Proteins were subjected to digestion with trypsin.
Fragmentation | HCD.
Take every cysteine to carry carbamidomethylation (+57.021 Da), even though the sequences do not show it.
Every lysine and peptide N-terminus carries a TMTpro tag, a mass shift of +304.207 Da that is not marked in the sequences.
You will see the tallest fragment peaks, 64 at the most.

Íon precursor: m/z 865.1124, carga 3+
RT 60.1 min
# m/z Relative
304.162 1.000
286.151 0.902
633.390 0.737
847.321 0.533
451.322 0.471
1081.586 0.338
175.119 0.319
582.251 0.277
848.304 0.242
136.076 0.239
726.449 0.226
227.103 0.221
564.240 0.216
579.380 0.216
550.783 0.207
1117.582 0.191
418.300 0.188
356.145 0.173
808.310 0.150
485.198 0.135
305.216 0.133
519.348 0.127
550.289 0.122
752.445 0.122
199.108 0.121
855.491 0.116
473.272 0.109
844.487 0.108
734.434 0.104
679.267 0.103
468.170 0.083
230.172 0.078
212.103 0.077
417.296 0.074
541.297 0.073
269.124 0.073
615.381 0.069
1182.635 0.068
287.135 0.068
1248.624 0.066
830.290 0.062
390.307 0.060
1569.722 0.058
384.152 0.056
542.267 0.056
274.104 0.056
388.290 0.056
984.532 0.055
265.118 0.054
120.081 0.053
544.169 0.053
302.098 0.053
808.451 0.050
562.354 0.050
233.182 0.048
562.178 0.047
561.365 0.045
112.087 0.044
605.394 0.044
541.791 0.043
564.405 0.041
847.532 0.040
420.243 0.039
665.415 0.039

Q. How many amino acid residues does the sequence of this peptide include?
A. The peptide has 17 residues.

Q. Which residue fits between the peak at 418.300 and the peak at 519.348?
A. Here the gap is 101.048, a match for threonine (T) with its residue mass of 101.048.

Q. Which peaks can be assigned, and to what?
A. 451.32 is y1, 579.38 is y2, 726.45 is y3, 855.49 is y4, 984.53 is y5, 1081.59 is y6, 541.30 is y6^2+, 1182.64 is y7, 418.30 is b1, 519.35 is b2, 633.39 is b3, 844.49 is b5, 1117.58 is b8, 1248.62 is b9, 561.37 is y2-H2O, 562.35 is y2-NH3, 615.38 is b3-H2O, 390.31 is a1, 605.39 is a3, 274.10 is internal TGD, 356.15 is internal PEE, 485.20 is internal PNTGD, 120.08 is imm. F, 136.08 is imm. Y, 305.22 is cleaved tag

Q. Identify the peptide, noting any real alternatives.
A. LTNPNTGDMYTPEEFQK, probability 0.99

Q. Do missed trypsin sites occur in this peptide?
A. The peptide contains none.

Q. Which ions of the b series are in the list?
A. b1, b2, b3, b5, b8 and b9.

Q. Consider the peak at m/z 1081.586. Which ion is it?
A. m/z 1081.586 = y6; the last 6 residues (PEEFQK), charge 1+.

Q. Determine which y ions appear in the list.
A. y1, y2, y3, y4, y5, y6 and y7.